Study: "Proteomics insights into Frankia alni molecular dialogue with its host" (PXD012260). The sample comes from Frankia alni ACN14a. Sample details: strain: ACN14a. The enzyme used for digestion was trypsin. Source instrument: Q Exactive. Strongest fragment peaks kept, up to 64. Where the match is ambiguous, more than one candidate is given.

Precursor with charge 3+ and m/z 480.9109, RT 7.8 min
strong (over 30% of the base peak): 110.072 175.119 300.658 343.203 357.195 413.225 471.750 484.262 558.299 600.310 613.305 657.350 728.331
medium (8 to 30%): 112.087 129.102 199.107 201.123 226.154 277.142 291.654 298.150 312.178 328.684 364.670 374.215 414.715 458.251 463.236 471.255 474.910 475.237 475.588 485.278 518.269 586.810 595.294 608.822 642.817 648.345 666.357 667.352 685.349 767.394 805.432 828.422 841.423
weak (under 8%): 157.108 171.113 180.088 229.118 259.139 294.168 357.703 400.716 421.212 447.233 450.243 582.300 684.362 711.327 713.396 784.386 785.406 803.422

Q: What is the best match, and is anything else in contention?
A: RAEKDLDEATHR
Chance of being right: 99%
Other candidates: -

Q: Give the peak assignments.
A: 175.119 (y1), 312.178 (y2), 413.225 (y3), 484.262 (y4), 613.305 (y5), 728.331 (y6), 364.670 (y6++), 841.423 (y7), 421.212 (y7++), 642.817 (y11++), 600.310 (b5), 300.658 (b5++), 713.396 (b6), 828.422 (b7), 414.715 (b7++), 157.108 (y1-H2O), 294.168 (y2-H2O), 595.294 (y5-H2O), 298.150 (y5-H2O++), 582.300 (b5-H2O), 291.654 (b5-H2O++), 474.910 (precursor-H2O+++), 475.237 (precursor-NH3+++), 201.123 (internal-DL-CO), 229.118 (internal-DL), 110.072 (imm(H)), 112.087 (imm(R-NH3))

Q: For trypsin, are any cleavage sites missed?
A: Total missed: 2 (after R1 and K4).

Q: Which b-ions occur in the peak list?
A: b5, b6 and b7.

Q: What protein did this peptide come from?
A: Ribosome-recycling factor (frr, Q0RDQ6), residues 155 to 166.